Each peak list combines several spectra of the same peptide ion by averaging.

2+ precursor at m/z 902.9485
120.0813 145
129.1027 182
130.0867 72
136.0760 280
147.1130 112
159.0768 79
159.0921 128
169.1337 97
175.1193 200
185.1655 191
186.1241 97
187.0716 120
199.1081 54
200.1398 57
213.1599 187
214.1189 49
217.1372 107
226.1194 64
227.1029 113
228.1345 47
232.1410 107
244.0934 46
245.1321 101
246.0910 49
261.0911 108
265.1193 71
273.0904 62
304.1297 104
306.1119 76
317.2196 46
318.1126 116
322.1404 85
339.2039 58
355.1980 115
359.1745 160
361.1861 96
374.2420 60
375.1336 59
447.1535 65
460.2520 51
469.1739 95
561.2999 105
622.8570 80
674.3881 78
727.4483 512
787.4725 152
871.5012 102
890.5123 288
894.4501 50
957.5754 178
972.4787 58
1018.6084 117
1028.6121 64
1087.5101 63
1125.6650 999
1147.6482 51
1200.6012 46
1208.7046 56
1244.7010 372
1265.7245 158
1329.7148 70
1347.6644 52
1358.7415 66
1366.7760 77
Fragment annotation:
136.0760,immonium Y
159.0768,a2
175.1193,y1
187.0716,b2
318.1126,b3
339.2039,int(PQL)
355.1980,int(PEK)
375.1336,int(MEN)
447.1535,b4
622.8570,y10++
727.4483,y6
890.5123,y7
1018.6084,y8
1147.6482,y9
1244.7010,y10
1358.7415,y11
Sequence: DAMENPEKYPQLTIR 99%
PTMs: none
Monoisotopic mass: 1803.8825 Da
Share of listed intensity explained: 33%
Bonds covered: 9 of 14
Taxon: Escherichia coli

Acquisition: The sample is from Escherichia coli. Method used for fragmentation: HCD.